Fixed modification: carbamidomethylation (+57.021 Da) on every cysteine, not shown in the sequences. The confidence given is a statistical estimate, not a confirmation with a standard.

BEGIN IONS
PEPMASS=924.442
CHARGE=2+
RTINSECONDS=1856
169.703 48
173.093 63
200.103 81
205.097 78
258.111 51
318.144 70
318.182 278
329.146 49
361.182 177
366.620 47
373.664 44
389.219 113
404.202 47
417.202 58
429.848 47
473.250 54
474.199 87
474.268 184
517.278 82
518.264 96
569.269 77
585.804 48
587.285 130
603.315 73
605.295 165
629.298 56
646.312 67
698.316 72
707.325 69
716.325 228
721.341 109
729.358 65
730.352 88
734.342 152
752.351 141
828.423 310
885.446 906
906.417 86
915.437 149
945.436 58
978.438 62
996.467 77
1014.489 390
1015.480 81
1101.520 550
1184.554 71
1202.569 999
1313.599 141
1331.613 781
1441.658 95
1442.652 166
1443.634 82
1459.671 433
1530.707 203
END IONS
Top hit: FGLAQETSEGPQELGER (prob. 99%)
Mods: none; Monoisotopic mass: 1846.8697 Da; Matched intensity: 73%; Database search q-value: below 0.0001; Source protein: NADH-quinone oxidoreductase subunit D (nqo4, A0A0D8FXH2); Protein positions: 17-33; Observed mass: 1846.869 Da; Residues the ladder does not order: F1-G2, P11-Q12, G15-R17
Fragment assignments: int. AQ = 200.103; b2 = 205.097; int. QE = 258.111; b3 = 318.182; int. AQE = 329.146; y3 = 361.182; b4 = 389.219; y4 = 474.268; b5 = 517.278; y5 = 603.315; b6-17 = 629.298; b7-18 = 729.358; y7 = 828.423; y8 = 885.446; precursor-18^2 = 915.437; b9-18 = 945.436; y9 = 1014.489; y10 = 1101.520; y11-18 = 1184.554; y11 = 1202.569; y12-18 = 1313.599; y12 = 1331.613; y13-18 = 1441.658; y13-17 = 1442.652; y13 = 1459.671; y14 = 1530.707

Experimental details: The sample under study is from Ferrimicrobium acidiphilum DSM 19497. Recorded for this sample: strain: DSM 19497; material: cells. The protease used was trypsin. The instrument was Orbitrap Fusion, and the fragmentation method was HCD.